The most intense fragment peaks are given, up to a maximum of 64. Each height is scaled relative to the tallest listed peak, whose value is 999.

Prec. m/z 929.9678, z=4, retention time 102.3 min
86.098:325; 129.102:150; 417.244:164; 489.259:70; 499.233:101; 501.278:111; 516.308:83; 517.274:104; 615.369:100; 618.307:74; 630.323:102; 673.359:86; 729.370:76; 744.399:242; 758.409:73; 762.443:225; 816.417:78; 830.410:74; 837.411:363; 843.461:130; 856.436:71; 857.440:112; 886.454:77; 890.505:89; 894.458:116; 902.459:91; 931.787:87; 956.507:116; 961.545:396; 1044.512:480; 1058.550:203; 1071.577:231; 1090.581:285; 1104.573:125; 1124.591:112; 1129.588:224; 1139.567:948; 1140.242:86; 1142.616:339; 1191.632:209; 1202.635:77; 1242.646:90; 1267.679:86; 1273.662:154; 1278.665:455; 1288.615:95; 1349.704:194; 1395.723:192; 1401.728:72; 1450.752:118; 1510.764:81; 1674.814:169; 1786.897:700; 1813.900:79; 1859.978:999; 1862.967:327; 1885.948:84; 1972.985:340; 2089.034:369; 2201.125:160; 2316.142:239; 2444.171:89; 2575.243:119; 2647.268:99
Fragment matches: {"y4": 489.26, "y5 +E": 618.31, "y10": 1139.57, "y11 +K": 1267.68, "y13 +GA": 1395.72, "y14 +D": 1510.76, "y15++ +Y": 837.41, "y16 +I": 1786.90, "y17 +V": 1885.95, "y18 +S": 1972.99, "y19++ +D": 1044.51, "y20 +I": 2201.13, "y21 +D": 2316.14, "y22 +Q": 2444.17, "y23 +M": 2575.24, "y31+++": 1140.24, "b7": 630.32, "b9 +AE": 830.41, "b11 +KL": 1071.58, "b12 +A": 1142.62, "b13 +M": 1273.66, "b14 +Q": 1401.73, "y1-H2O": 129.10, "b6-H2O": 499.23, "b18-H2O": 1813.90, "immonium L/I": 86.10}
Ranked matches: {"AGVASMIAEKLAMQDIDSVIYDGAKPNPNVENVEK": 0.99}
Formula: C160H262N42O55S2
Monoisotopic mass: 3715.8437 Da
Precursor error: -0.4 ppm
Intensity explained: 46%
Backbone bonds with an ion: 19 of 34
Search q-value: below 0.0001
Observed mass: 3715.842 Da

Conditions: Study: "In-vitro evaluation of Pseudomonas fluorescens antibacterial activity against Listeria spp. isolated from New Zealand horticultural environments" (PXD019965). Sampled organism(s): Pseudomonas fluorescens. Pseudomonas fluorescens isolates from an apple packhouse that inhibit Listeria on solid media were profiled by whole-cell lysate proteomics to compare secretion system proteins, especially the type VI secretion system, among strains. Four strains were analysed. Conditions of this sample: material: cells; medium: BHI broth; time: 24 h growth; extract: whole-cell lysate, tryptic digest. Cleavage enzyme: trypsin. Instrument = TripleTOF 6600.